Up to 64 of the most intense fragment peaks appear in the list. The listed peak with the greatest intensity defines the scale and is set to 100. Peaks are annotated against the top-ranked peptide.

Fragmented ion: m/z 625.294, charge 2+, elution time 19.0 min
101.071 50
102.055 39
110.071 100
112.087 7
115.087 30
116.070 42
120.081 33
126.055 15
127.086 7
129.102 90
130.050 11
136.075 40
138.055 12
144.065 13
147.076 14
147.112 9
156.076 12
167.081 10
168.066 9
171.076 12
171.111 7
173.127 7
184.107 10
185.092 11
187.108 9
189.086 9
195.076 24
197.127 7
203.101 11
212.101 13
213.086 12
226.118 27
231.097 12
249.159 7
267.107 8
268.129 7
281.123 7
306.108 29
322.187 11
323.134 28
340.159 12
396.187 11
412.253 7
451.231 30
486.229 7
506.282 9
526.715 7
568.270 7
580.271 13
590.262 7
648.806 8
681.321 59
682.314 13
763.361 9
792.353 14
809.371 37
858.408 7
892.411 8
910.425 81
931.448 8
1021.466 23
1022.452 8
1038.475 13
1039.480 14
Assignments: y2 (322.187) | y3 (451.231) | y4 (580.271) | y5 (681.321) | y6 (809.371) | y7 (910.425) | y8 (1038.475) | y9^2+ (568.270) | b2 (212.101) | b3 (340.159) | y6-NH3 (792.353) | y6-H2O^2+ (396.187) | y7-H2O (892.411) | y8-NH3 (1021.466) | b2-NH3 (195.076) | b3-NH3 (323.134) | a2 (184.107) | imm. Q (101.071) | imm. E (102.055) | imm. R-NH3 (112.087) | imm. F (120.081) | y8 M+1 (1039.480)
Leading candidate: NPQTQTEERF
Reliability: 0.99
Mods: none
Elemental formula: C52H80N16O20
Backbone bonds with an ion: 8 of 9
Measured neutral mass: 1248.573 Da
Stretches of unproven order: R9-F10

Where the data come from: The sample was prepared from Homo sapiens. Sample conditions: strain: EBV-transformed B-lymphoblastoid cell line; material: cells; medium: RPMI with 10% fetal calf serum; extract: HLA-DQ bound peptides, anti-DQ affinity purification and acid elution; method: nano-LC C18, Q Exactive data-dependent acquisition, positive mode. Which fragmentation method? HCD.